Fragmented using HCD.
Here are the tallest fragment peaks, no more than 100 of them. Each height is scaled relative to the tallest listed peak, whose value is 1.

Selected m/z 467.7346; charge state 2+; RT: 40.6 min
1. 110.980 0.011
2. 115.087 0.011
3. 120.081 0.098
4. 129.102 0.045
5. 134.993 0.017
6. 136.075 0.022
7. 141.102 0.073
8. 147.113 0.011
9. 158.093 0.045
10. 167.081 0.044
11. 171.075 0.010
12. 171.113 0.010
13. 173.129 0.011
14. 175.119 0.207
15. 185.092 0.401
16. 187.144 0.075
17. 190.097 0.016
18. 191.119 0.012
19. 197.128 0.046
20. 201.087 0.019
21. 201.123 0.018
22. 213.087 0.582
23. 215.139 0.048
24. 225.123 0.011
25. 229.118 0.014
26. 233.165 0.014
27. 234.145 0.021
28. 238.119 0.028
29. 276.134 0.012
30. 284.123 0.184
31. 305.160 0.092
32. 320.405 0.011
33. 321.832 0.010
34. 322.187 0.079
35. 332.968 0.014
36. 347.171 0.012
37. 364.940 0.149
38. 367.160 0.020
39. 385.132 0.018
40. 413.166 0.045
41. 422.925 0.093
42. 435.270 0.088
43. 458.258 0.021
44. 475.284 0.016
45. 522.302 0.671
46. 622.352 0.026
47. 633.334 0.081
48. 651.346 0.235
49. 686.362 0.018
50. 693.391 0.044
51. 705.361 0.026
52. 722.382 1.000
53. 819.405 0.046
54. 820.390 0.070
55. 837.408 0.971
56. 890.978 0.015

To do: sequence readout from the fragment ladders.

A neutral mass of 933.455 Da follows from the precursor at m/z 467.7346 with charge 2+.

The y series is read from the C-terminus and starts from water plus a proton (19.018):
y1 175.119: +156.101 = R
y2 322.187: +147.068 = F
y3 435.270: +113.083 = L/I
y4 522.302: +87.032 = S
y5 651.346: +129.044 = E
y6 722.382: +71.036 = A
y7 837.408: +115.026 = D
Step from the last y ion to MH+: 97.05 = P

From a start of one proton (1.007), the b ions read from the N-terminal end:
b2 213.087: +212.080 = possibly D + P (order not shown)
b3 284.123: +71.036 = A
b4 413.166: +129.043 = E

For the matched peptide, PDAESLFR, the calculated mass is 933.456 Da. Note that the steps do not separate L from I.

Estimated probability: 99%
Fragment ions:
| m/z | ion |
|---|---|
| 175.119 | y1+ |
| 322.187 | y2+ |
| 435.270 | y3+ |
| 522.302 | y4+ |
| 651.346 | y5+ |
| 722.382 | y6+ |
| 837.408 | y7+ |
| 213.087 | b2+ |
| 284.123 | b3+ |
| 413.166 | b4+ |
| 158.093 | y1-NH3+ |
| 305.160 | y2-NH3+ |
| 633.334 | y5-H2O+ |
| 705.361 | y6-NH3+ |
| 819.405 | y7-H2O+ |
| 820.390 | y7-NH3+ |
| 185.092 | a2+ |
| 173.129 | internal SL-CO |
| 201.087 | internal AE |
| 201.123 | internal SL |
| 120.081 | immonium F |